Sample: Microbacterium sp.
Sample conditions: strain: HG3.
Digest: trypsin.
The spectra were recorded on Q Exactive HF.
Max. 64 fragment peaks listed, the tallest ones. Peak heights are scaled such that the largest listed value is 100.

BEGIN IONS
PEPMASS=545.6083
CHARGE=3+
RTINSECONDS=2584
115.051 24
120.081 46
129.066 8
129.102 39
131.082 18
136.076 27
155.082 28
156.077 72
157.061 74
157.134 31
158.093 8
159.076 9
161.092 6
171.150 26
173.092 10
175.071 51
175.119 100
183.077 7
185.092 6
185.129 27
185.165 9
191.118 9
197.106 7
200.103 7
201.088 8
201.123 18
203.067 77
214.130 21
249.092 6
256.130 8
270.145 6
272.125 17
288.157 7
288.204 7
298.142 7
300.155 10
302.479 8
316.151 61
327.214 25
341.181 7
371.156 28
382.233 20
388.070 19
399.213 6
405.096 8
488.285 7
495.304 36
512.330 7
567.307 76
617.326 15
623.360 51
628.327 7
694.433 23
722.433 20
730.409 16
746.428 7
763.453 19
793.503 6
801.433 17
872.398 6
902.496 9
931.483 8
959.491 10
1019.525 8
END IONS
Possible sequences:
#1 SDLADPGTDGYVLRR | 0.90
Mods: none
Precursor error: -1.8 ppm
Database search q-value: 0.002
Neutral mass: 1633.803 Da
Order taken from the database: S1-D2, A4-D5, P6-D9, G10-R14
Peak labels: 136.076 [imm. Y]; 158.093 [y1-NH3]; 175.071 [a2]; 175.119 [y1]; 203.067 [b2]; 256.130 [internal-PGT]; 288.157 [a3]; 298.142 [b3-H2O]; 300.155 [internal-DLA]; 316.151 [b3]; 371.156 [internal-DPGT]; 382.233 [y6++]; 567.307 [y10++]; 746.428 [y6-NH3]; 763.453 [y6]; 1019.525 [y9-NH3]